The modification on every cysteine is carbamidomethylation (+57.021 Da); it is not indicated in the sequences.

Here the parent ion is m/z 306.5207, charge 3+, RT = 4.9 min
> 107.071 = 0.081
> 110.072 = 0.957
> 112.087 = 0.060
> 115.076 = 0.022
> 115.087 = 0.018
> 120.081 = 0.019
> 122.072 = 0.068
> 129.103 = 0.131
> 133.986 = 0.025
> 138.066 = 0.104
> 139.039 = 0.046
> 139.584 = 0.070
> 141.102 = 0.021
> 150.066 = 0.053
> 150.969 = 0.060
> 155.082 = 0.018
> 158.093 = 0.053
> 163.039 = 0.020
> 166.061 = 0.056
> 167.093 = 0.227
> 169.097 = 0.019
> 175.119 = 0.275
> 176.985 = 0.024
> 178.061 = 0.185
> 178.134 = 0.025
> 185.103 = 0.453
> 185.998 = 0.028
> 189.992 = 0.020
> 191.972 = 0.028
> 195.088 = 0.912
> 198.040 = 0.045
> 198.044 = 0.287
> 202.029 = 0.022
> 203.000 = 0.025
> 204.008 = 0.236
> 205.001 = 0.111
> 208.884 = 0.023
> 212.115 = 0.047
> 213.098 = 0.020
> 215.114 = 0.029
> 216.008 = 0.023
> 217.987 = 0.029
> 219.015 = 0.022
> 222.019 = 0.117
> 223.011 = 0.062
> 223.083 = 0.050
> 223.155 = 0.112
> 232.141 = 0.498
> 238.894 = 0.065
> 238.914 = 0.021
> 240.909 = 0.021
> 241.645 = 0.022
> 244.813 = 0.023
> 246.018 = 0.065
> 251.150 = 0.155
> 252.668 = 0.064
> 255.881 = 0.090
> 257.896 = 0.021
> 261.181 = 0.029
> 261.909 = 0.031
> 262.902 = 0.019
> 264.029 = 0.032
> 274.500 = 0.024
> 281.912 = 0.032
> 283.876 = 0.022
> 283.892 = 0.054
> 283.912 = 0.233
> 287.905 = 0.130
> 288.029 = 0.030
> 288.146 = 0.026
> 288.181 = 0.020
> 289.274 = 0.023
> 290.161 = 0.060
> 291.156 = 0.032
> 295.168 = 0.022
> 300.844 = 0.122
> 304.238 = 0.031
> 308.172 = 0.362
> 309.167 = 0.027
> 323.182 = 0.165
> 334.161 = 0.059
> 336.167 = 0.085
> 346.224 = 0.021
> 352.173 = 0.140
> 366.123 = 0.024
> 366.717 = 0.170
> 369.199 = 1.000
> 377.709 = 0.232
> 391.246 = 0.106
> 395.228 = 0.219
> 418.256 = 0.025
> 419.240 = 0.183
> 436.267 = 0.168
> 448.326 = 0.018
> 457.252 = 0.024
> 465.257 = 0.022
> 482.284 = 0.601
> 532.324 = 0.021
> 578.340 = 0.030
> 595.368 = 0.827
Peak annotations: {"y1+ +R": 175.119, "y2+ +G": 232.141, "y3+ +H": 369.199, "y3++": 185.103, "y4+ +I": 482.284, "y4++": 241.645, "y5+ +L": 595.368, "y6++ +H": 366.717, "y6+++": 244.813, "y7++ +G": 395.228, "b3+ +KGH": 323.182, "b4+ +L": 436.267, "y1-NH3+": 158.093, "y2-NH3+": 215.114, "y3-NH3+": 352.173, "y4-NH3+": 465.257, "y5-NH3+": 578.340, "b2-NH3+": 169.097, "b4-H2O+": 418.256, "b4-NH3+": 419.240, "b5-NH3+": 532.324, "prec-NH3+++": 300.844, "int GH-CO": 167.093, "int GH": 195.088, "int HL-CO": 223.155, "int HL": 251.150, "int GHL": 308.172, "immonium H": 110.072, "immonium R-NH3": 112.087}
Likeliest peptide: KGHLIHGR
Estimated confidence: 99%
Mods: none | Chemical formula: C40H68N16O9 | Intensity explained: 66% | From protein: Acid ceramidase (ASAH1, Q13510) | Residues: 152-159 | Observed mass: 916.540 Da | Residues whose order the peaks leave open: none

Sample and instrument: The origin of the sample is Homo sapiens. Sample conditions: strain: HEK293; material: cells; fraction: 06. Digest: trypsin. Ion dissociation was performed by HCD.